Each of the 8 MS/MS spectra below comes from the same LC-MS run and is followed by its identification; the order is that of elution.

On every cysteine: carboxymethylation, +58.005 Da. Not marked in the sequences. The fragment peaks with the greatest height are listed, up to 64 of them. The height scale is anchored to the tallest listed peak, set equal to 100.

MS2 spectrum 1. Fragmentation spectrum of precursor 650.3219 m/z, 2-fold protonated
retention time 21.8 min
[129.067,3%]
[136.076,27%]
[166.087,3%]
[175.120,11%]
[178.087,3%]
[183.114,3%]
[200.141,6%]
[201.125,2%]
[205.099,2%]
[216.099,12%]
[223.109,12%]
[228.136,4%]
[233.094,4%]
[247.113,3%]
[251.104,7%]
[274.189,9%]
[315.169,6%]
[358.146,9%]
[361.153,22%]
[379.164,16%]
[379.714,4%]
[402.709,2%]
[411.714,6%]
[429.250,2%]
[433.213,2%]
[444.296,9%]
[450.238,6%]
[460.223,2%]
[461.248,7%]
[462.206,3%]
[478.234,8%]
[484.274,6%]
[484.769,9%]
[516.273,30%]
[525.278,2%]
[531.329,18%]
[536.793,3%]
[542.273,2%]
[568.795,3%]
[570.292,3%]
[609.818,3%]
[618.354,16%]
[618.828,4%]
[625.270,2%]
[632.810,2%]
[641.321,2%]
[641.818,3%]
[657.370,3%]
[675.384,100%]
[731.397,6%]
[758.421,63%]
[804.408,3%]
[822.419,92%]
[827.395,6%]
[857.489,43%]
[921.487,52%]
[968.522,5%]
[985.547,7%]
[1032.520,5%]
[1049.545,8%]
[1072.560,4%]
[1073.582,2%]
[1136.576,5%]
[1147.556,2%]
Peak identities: 175.120 -> y1, 274.189 -> y2, 444.296 -> y4, 531.329 -> y5, 675.384 -> y7, 822.419 -> y8, 411.714 -> y8²⁺, 921.487 -> y9, 461.248 -> y9²⁺, 1049.545 -> y10, 525.278 -> y10²⁺, 1136.576 -> y11, 568.795 -> y11²⁺, 251.104 -> b2, 379.164 -> b3, 478.234 -> b4, 625.270 -> b5, 657.370 -> y7-H2O, 758.421 -> y8-CH4SO, 804.408 -> y8-H2O, 379.714 -> y8-CH4SO²⁺, 402.709 -> y8-H2O²⁺, 857.489 -> y9-CH4SO, 429.250 -> y9-CH4SO²⁺, 985.547 -> y10-CH4SO, 1032.520 -> y10-NH3, 516.273 -> y10-H2O²⁺, 536.793 -> y11-CH4SO²⁺, 233.094 -> b2-H2O, 361.153 -> b3-H2O, 460.223 -> b4-H2O, 223.109 -> a2, 450.238 -> a4, 641.321 -> p-H2O²⁺, 641.818 -> p-NH3²⁺, 200.141 -> internal QV-CO, 216.099 -> internal SQ, 228.136 -> internal QV, 247.113 -> internal VM[Oxidation], 315.169 -> internal SQV, 462.206 -> internal SQVM[Oxidation], 136.076 -> imm. Y
Leading candidate: YSQVM[Oxidation]GSSGIVR [0.99]
Mods: oxidation on M5 | Calculated mass: 1298.6289 Da | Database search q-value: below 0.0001 | Stretches of unproven order: G6-S7, G9-I10

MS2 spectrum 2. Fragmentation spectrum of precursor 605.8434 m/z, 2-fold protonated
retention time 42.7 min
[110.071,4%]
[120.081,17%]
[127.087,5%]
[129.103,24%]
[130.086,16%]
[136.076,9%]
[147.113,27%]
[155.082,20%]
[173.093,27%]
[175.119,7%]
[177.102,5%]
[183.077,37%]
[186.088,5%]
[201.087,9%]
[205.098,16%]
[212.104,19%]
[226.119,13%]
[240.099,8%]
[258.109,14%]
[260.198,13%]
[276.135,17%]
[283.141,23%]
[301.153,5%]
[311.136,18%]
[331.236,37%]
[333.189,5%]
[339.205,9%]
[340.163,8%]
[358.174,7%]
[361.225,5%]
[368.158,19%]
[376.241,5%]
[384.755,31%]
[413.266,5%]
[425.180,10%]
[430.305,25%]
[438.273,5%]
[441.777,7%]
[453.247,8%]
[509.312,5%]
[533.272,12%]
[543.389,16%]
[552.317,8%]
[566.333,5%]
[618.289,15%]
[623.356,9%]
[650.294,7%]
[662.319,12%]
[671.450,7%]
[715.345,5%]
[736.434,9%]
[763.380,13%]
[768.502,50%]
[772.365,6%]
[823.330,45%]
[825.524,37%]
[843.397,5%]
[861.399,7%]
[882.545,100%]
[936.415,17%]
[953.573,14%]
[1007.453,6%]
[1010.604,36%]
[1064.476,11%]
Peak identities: 147.113 -> y1, 260.198 -> y2, 331.236 -> y3, 430.305 -> y4, 543.389 -> y5, 671.450 -> y6, 768.502 -> y7, 384.755 -> y7²⁺, 825.524 -> y8, 413.266 -> y8²⁺, 882.545 -> y9, 441.777 -> y9²⁺, 1010.604 -> y11, 201.087 -> b2, 258.109 -> b3, 129.103 -> y1-H2O, 130.086 -> y1-NH3, 376.241 -> y7-NH3²⁺, 183.077 -> b2-H2O, 240.099 -> b3-H2O, 311.136 -> b4-H2O, 368.158 -> b5-H2O, 425.180 -> b6-H2O, 650.294 -> b8-H2O, 763.380 -> b9-H2O, 173.093 -> a2, 127.087 -> internal GP-CO, 155.082 -> internal GP, 186.088 -> internal GAG, 212.104 -> internal GGP, 226.119 -> internal PQ, 283.141 -> internal GPQ, 339.205 -> internal PQL, 340.163 -> internal GGPQ, 438.273 -> internal PQLV, 509.312 -> internal PQLVA
Leading candidate: EAGAGGPQLVALK [0.99]
Mods: none | Calculated mass: 1209.6717 Da | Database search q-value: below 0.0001 | Stretches of unproven order: E1-A2

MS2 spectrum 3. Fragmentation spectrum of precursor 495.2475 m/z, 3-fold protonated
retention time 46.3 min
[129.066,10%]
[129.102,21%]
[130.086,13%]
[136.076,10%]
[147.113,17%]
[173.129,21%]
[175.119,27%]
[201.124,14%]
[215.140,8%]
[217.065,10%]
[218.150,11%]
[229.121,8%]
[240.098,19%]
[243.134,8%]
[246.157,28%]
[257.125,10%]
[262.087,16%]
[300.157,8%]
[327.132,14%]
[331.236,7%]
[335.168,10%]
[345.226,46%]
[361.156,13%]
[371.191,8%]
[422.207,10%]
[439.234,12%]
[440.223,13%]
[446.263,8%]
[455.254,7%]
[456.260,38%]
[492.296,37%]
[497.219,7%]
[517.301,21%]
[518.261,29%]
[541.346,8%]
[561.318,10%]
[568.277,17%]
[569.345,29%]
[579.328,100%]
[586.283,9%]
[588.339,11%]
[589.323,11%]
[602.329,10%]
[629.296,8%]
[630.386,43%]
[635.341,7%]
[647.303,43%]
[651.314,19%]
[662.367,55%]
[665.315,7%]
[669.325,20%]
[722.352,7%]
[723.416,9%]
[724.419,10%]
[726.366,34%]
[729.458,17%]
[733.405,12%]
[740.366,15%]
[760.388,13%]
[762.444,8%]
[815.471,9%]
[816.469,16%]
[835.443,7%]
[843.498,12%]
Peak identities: 175.119 -> y1, 246.157 -> y2, 345.226 -> y3, 492.296 -> y4, 579.328 -> y5, 726.366 -> y6, 257.125 -> b2, 586.283 -> b5, 561.318 -> y5-H2O, 662.367 -> y6-CH4SO, 733.405 -> y7-CH4SO, 240.098 -> b2-NH3, 327.132 -> b3-NH3, 439.234 -> b4-H2O, 568.277 -> b5-H2O, 669.325 -> b6-H2O, 740.366 -> b7-H2O
Leading candidate: QQSLETAM[Oxidation]SFVAR [0.99]
Mods: oxidation on M8 | Calculated mass: 1482.7137 Da | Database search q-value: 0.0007 | Stretches of unproven order: S3-E5, T6-A7

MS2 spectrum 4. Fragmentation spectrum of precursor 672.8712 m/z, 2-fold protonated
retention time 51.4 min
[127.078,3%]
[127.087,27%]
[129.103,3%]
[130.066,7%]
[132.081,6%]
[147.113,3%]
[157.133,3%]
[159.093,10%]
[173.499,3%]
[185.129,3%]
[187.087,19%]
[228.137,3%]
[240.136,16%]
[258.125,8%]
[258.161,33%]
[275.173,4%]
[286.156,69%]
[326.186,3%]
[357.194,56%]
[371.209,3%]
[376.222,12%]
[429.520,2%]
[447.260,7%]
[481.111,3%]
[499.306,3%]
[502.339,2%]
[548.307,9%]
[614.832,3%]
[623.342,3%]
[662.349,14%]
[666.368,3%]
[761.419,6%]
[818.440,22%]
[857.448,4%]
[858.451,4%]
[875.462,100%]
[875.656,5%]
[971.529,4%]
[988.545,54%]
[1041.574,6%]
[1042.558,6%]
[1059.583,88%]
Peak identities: 147.113 -> y1, 275.173 -> y2, 376.222 -> y3, 447.260 -> y4, 548.307 -> y5, 662.349 -> y6, 761.419 -> y7, 818.440 -> y8, 875.462 -> y9, 988.545 -> y10, 1059.583 -> y11, 623.342 -> y12²⁺, 286.156 -> b2, 357.194 -> b3, 129.103 -> y1-H2O, 857.448 -> y9-H2O, 971.529 -> y10-NH3, 1041.574 -> y11-H2O, 1042.558 -> y11-NH3, 258.161 -> a2, 157.133 -> internal AL-CO, 185.129 -> internal AL, 228.137 -> internal LGG, 258.125 -> internal WA, 371.209 -> internal WAL, 159.093 -> imm. W
Leading candidate: VWALGGVNTATQK [0.99]
Mods: none | Calculated mass: 1343.7197 Da | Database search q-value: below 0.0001 | Stretches of unproven order: none

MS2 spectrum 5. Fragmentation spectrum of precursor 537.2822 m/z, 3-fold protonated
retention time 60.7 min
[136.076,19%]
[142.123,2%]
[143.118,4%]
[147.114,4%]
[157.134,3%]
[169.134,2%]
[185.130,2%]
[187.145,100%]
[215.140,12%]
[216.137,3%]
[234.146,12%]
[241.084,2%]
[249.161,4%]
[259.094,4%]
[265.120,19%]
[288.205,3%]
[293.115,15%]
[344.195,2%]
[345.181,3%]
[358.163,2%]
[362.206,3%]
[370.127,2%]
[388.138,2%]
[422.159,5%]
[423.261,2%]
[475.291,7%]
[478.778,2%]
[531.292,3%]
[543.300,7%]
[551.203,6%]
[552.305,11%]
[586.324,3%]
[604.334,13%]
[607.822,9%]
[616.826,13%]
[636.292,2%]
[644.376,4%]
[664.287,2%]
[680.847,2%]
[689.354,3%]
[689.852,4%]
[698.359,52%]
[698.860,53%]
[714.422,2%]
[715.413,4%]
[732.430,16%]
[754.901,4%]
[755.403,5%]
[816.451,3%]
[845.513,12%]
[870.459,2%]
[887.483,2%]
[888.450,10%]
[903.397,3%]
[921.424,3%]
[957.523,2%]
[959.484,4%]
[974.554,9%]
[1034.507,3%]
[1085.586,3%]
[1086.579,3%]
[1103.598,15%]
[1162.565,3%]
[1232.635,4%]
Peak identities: 147.114 -> y1, 234.146 -> y2, 362.206 -> y3, 475.291 -> y4, 604.334 -> y5, 732.430 -> y6, 845.513 -> y7, 423.261 -> y7²⁺, 974.554 -> y8, 1103.598 -> y9, 552.305 -> y9²⁺, 1232.635 -> y10, 616.826 -> y10²⁺, 698.359 -> y11²⁺, 754.901 -> y12²⁺, 215.140 -> b2, 636.292 -> b5, 216.137 -> y2-H2O, 344.195 -> y3-H2O, 345.181 -> y3-NH3, 586.324 -> y5-H2O, 714.422 -> y6-H2O, 957.523 -> y8-NH3, 478.778 -> y8-H2O²⁺, 1085.586 -> y9-H2O, 1086.579 -> y9-NH3, 543.300 -> y9-H2O²⁺, 607.822 -> y10-H2O²⁺, 689.354 -> y11-H2O²⁺, 689.852 -> y11-NH3²⁺, 187.145 -> a2, 241.084 -> internal EE-H2O, 259.094 -> internal EE, 265.120 -> internal YE-CO, 293.115 -> internal YE, 370.127 -> internal EEE-H2O, 388.138 -> internal EEE, 422.159 -> internal YEE, 551.203 -> internal YEEE, 136.076 -> imm. Y, 698.860 -> y11²⁺ M+1, 755.403 -> y12²⁺ M+1
Leading candidate: TLYEEELKELQSK [0.99]
Mods: none | Calculated mass: 1608.8247 Da | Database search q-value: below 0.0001 | Stretches of unproven order: none

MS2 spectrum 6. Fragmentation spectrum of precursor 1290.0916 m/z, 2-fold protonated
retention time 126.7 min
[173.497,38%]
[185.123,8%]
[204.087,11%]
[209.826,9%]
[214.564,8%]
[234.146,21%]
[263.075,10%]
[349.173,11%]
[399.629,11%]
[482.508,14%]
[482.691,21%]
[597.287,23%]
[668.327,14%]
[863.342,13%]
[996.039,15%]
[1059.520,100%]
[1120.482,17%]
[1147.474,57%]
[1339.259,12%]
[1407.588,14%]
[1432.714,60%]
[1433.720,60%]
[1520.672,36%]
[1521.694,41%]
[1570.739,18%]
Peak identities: 234.146 -> y2, 349.173 -> y3, 597.287 -> y5, 668.327 -> y6, 1059.520 -> y9, 1432.714 -> y12, 863.342 -> b8, 1147.474 -> b10, 1407.588 -> b12, 1520.672 -> b13, 1433.720 -> y12 M+1
Leading candidate: AFEDAAEEFHPYIPFFATFDSK [0.90]
Mods: none | Calculated mass: 2578.1693 Da | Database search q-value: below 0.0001 | Stretches of unproven order: A1-E8, F9-H10, P11-Y12, P14-F16, T18-F19, S21-K22

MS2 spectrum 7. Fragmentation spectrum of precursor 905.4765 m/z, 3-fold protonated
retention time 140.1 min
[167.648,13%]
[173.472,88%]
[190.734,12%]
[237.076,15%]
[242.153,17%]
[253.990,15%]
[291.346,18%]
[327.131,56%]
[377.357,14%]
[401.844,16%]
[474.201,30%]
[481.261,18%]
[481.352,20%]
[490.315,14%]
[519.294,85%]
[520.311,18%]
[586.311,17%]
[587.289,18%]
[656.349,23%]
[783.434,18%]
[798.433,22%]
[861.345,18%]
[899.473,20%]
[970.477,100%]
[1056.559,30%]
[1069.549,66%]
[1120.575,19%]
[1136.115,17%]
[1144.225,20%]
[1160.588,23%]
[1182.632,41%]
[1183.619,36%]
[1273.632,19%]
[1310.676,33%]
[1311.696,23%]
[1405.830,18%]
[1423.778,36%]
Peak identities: 519.294 -> y4, 656.349 -> y5, 798.433 -> y7, 970.477 -> y9, 1069.549 -> y10, 1182.632 -> y11, 1310.676 -> y12, 1423.778 -> y13, 327.131 -> b4-NH3, 474.201 -> b5-NH3, 587.289 -> b6-NH3, 1273.632 -> b13-H2O, 899.473 -> p-H2O³⁺, 242.153 -> internal LQ
Leading candidate: QSGAFLSTSEGLILQLVGDAAHPQFK [0.90]
Mods: none | Calculated mass: 2713.4075 Da | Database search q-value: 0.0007 | Stretches of unproven order: Q1-I13, G18-D19, P23-K26

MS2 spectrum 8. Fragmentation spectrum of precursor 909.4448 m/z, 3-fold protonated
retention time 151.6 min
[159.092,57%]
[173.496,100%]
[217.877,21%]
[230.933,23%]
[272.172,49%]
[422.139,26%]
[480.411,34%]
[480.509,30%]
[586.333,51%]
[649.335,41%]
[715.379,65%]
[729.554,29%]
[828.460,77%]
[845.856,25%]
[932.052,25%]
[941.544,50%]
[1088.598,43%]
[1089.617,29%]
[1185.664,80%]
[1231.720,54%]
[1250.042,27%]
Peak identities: 272.172 -> y2, 586.333 -> y5, 715.379 -> y6, 828.460 -> y7, 941.544 -> y8, 1185.664 -> y10, 422.139 -> internal CPY, 159.092 -> imm. W
Leading candidate: GVDCPYLATYVDWPFLLESQVPR [0.90]
Mods: only the fixed ones | Calculated mass: 2725.3098 Da | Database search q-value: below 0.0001 | Stretches of unproven order: G1-W13, P14-F15, S19-V21, P22-R23

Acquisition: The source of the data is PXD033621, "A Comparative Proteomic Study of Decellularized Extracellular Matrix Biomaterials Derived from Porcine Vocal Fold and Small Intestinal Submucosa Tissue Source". The biological material was derived from Sus scrofa. Conditions of this sample: material: vocal fold; treatment: decellularized. The digesting enzyme was trypsin. The mass spectrometer used for acquisition was Orbitrap Fusion.